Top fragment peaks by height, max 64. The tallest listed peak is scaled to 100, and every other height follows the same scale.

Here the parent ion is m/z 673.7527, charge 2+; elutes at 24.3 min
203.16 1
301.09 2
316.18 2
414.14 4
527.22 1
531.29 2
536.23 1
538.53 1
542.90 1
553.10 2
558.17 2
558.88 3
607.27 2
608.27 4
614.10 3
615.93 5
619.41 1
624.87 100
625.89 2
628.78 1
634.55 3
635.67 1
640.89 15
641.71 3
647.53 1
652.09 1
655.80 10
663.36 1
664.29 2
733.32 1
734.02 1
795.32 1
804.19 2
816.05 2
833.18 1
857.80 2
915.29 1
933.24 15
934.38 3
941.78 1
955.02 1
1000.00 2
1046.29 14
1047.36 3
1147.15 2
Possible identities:
1. AKSEDSDAELS[Phospho]D - 99%
Modifications: phosphorylation on S11 | Monoisotopic mass: 1345.4923 Da | Intensity explained: 66% | Bond coverage: 6 of 11 | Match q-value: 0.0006 | Protein's organism: Mus musculus | Precursor neutral mass: 1345.491 Da | Order taken from the database: A1-D5, S6-D7
Explained peaks:
624.87	prec-H3PO4++
933.24	b9
1046.29	b10
414.14	y3
934.38	b9 isotope
1047.36	b10 isotope
614.10	y5
607.27	b11++
804.19	b8
316.18	y3-H3PO4
531.29	b5
816.05	y7
833.18	y8-H3PO4

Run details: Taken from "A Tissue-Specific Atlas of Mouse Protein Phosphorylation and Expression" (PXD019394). Source species: Mus musculus. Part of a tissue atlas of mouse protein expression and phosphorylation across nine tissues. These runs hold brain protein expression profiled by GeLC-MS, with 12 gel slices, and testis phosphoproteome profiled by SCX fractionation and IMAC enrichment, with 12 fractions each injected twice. Sample conditions: run type: fraction series; material: testis; extract: phosphopeptides, SCX-IMAC enrichment; fraction: 7. The digesting enzyme was trypsin. The fragmentation method was CID, and the measurements were made on LTQ Orbitrap. The fragment scans are low resolution (about ±0.5 m/z).